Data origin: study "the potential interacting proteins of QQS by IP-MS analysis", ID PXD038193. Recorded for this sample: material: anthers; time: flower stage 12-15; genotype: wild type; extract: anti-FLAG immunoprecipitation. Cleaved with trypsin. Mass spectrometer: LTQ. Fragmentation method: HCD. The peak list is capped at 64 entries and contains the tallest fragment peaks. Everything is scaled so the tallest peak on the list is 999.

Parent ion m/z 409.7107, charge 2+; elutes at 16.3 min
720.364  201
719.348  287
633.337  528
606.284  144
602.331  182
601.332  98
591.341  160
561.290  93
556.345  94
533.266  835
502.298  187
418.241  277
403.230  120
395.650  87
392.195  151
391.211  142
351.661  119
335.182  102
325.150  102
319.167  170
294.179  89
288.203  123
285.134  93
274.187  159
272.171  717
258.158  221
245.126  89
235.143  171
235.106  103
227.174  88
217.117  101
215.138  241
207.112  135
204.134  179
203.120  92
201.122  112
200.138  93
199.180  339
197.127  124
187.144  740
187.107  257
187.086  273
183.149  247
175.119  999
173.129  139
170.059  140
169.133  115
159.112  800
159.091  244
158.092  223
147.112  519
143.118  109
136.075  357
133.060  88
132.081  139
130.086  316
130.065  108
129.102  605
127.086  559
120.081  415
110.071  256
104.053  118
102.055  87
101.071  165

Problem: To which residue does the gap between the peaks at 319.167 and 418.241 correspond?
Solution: Spacing 99.074 -> valine (V), residue mass 99.068.

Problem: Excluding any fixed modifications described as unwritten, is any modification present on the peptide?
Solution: No, none to report.

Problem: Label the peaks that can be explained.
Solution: {"175.12": "y1", "319.17": "y3", "418.24": "y4", "533.27": "y5", "719.35": "y6", "158.09": "y1-NH3", "351.66": "y6-NH3++", "258.16": "a2", "159.09": "imm(W)"}

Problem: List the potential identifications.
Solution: VWDVSGR (0.99)

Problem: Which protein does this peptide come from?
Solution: Topless-related protein 3 (TPR3, Q84JM4), residues 480 to 486 (other genes whose proteins hold it: 3).